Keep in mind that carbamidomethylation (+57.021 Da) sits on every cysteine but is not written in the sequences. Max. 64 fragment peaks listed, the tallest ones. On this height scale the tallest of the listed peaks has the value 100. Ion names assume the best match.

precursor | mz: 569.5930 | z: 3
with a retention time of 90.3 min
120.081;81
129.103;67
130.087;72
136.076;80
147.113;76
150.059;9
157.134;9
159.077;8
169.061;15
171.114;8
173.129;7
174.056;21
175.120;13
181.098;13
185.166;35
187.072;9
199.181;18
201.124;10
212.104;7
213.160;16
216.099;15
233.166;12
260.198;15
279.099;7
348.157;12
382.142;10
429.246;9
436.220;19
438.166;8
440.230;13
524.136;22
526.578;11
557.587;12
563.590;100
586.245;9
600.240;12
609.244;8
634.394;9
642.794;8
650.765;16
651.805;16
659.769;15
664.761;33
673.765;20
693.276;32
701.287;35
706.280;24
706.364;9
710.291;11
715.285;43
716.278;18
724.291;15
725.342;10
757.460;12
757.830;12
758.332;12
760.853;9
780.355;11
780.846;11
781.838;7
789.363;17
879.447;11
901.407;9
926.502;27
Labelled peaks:
m/z 147.113: y1 +K
m/z 260.198: y2 +I
m/z 651.805: y11^2
m/z 725.342: y12^2 +F
m/z 760.853: y13^2 +A
m/z 789.363: y14^2 +G
m/z 526.578: y14^3
m/z 187.072: b2 +EG
m/z 129.103: y1-H2O
m/z 130.087: y1-NH3
m/z 642.794: y11-H2O^2
m/z 780.355: y14-H2O^2
m/z 780.846: y14-NH3^2
m/z 169.061: b2-H2O
m/z 159.077: a2
m/z 563.590: p-H2O^3
m/z 120.081: imm F
Putative peptide: EGAFSNFPISEETIK and a calcium ion in place of two protons (+37.947 Da), position not fixed by the fragments (possible, 40%); something unlisted (possible, 60%)

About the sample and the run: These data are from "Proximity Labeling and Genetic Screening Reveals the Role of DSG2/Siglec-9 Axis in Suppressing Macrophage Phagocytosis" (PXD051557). Source organism: Homo sapiens. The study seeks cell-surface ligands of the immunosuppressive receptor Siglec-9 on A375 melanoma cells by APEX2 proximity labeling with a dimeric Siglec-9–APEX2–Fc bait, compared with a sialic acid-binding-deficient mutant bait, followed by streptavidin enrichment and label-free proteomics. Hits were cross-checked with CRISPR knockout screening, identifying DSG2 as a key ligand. Proteolysis was carried out with trypsin. Measured on Q Exactive (HCD).